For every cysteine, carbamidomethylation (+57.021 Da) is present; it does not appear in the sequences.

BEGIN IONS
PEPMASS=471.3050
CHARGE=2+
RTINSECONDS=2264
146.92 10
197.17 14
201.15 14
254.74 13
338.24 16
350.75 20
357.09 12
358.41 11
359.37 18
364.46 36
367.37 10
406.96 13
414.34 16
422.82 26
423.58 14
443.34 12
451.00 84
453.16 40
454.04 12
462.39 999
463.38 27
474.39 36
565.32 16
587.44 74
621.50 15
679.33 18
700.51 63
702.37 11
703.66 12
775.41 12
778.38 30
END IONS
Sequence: QILIDLVK - 0.99
Elemental formula: C44H80N10O12
Mass error: -0.3 ppm
Matched intensity: 77%
Order not fixed by the main ion series: Q1-I2, D5-K8
Fragment annotation: y6++ 350.75, b4-NH3 451.00, p-H2O++ 462.39, y4 474.39, y5 587.44, y6 700.51, b7-NH3 778.38

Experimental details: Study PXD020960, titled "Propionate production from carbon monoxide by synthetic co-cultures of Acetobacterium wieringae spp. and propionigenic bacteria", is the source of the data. The study covers Acetobacterium wieringae and Anaerotignum neopropionicum DSM 3847. Sample details: strain: Acetobacterium wieringae strain JM + Anaerotignum neopropionicum DSM 3847; material: cell pellet; treatment: carbon monoxide with 20 mM acetate; medium: basal medium with 1 mM formate, 0.1 g/L yeast extract, 20 mM acetate, CO/N2/CO2 (50:30:20) headspace; time: day 15; extract: SDS lysate, in-gel trypsin digest; fraction: gel slice 2. Protease used: trypsin. Instrument = LTQ Orbitrap; fragmentation = CID. Fragment tolerance: 0.5 m/z.